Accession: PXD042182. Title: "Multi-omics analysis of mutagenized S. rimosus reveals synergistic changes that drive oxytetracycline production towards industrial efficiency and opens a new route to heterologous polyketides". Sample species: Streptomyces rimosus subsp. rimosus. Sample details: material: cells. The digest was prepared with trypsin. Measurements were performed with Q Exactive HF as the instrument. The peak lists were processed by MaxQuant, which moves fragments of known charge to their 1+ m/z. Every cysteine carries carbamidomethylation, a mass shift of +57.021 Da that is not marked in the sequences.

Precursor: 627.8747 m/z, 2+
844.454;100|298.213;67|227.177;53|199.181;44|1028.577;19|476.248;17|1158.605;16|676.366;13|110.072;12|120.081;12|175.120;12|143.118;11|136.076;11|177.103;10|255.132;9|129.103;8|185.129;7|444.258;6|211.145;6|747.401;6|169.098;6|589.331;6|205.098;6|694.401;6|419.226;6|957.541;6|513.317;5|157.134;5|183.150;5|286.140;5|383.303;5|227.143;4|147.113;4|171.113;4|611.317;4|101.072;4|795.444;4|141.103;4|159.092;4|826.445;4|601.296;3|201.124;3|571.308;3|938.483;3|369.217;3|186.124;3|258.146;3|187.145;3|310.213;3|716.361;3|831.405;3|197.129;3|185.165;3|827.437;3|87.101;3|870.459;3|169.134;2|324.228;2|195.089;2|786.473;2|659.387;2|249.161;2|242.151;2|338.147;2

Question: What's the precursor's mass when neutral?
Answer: 1253.735 Da, obtained as 2 × (m/z − 1.00728).

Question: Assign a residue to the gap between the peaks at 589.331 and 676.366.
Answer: Taking the difference yields 87.035, in agreement with serine (S), residue mass 87.032.

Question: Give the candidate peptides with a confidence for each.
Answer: IIALPASIGGQSK (near certain, 99%)

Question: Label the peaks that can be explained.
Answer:
m/z 147.113: y1
m/z 419.226: y4
m/z 476.248: y5
m/z 589.331: y6
m/z 676.366: y7
m/z 747.401: y8
m/z 844.454: y9
m/z 957.541: y10
m/z 1028.577: y11
m/z 227.177: b2
m/z 298.213: b3
m/z 129.103: y1-H2O
m/z 826.445: y9-H2O
m/z 199.181: a2
m/z 141.103: int(PA-CO)
m/z 143.118: int(IG-CO)
m/z 157.134: int(IA-CO)
m/z 169.098: int(PA)
m/z 171.113: int(IG)
m/z 183.150: int(LP-CO)
m/z 185.129: int(IA)
m/z 201.124: int(SI)
m/z 211.145: int(LP)
m/z 258.146: int(SIG)
m/z 369.217: int(LPAS)
m/z 101.072: imm Q